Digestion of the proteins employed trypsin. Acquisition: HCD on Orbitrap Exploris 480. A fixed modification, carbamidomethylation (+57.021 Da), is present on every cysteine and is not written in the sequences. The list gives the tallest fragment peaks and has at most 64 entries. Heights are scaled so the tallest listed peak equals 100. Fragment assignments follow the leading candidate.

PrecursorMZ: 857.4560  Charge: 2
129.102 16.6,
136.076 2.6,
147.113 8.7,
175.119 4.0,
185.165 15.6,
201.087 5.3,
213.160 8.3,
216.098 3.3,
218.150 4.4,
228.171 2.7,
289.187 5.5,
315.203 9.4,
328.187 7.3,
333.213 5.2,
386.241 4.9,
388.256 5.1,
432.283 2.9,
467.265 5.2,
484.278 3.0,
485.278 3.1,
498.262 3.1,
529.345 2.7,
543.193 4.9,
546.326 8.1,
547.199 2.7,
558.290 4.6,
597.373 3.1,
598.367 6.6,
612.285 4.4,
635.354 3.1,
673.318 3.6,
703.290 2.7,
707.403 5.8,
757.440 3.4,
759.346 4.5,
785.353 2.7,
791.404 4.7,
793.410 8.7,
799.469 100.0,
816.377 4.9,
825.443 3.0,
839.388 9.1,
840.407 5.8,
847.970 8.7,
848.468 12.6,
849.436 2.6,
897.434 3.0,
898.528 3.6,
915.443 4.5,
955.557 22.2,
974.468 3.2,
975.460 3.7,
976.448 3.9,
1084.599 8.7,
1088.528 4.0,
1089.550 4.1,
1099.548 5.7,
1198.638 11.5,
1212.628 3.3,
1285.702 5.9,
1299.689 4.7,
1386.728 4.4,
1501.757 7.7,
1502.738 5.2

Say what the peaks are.
y1 147.11
y3 333.21
y4 432.28
y5 546.33
y8 799.47
y9 898.53
y10 955.56
y11 1084.60
y12 1198.64
y13 1299.69
y14 1386.73
y15 1501.76
b2 213.16
b3 328.19
b7 759.35
b8 816.38
b9 915.44
y1-18 129.10
y2-18 228.17
y3-18 315.20
b5-18 498.26
b9-18 897.43
a2 185.17
int. TN 216.10

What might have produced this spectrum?
VIDSTNEGVPGVNVSVK
Confidence: confident, 99%